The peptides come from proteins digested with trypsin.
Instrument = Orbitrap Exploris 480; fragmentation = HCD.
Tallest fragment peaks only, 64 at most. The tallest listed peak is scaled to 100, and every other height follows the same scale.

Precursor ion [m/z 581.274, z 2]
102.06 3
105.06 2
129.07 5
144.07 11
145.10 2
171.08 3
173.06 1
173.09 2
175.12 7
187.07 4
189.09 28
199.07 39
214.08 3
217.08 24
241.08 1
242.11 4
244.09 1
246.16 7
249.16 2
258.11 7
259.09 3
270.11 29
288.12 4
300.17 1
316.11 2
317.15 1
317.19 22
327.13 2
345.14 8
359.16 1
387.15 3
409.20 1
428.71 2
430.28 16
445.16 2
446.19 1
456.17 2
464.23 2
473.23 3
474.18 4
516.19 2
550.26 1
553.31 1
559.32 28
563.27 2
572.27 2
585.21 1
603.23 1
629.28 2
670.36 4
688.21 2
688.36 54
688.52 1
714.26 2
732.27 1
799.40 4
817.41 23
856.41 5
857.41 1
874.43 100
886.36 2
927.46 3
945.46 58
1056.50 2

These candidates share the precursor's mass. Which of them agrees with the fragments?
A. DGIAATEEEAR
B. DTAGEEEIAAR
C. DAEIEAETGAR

Candidate B. b and y ion matches: 4 for A, 16 for B and 5 for C.

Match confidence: confident, 99%
Fragment matches: immonium E at 102.06, int AG at 129.07, int TA-CO at 145.10, int TA at 173.09, y1 at 175.12, int GE at 187.07, a2 at 189.09, b2-H2O at 199.07, b2 at 217.08, int EE-H2O at 241.08, y2 at 246.16, int AGE at 258.11, int EE at 259.09, b3-H2O at 270.11, b3 at 288.12, y3-NH3 at 300.17, int GEE at 316.11, y3 at 317.19, b4-H2O at 327.13, b4 at 345.14, int TAGE at 359.16, int AGEE at 387.15, y7++ at 409.20, y8-H2O++ at 428.71, y4 at 430.28, int GEEE at 445.16, a5 at 446.19, b5-H2O at 456.17, y9-H2O++ at 464.23, y9++ at 473.23, b5 at 474.18, y5 at 559.32, b6-H2O at 585.21, y6-H2O at 670.36, y6 at 688.36, b7-H2O at 714.26, b7 at 732.27, y7-H2O at 799.40, y7 at 817.41, y8-H2O at 856.41, y8-NH3 at 857.41, y8 at 874.43, y9-H2O at 927.46, y9 at 945.46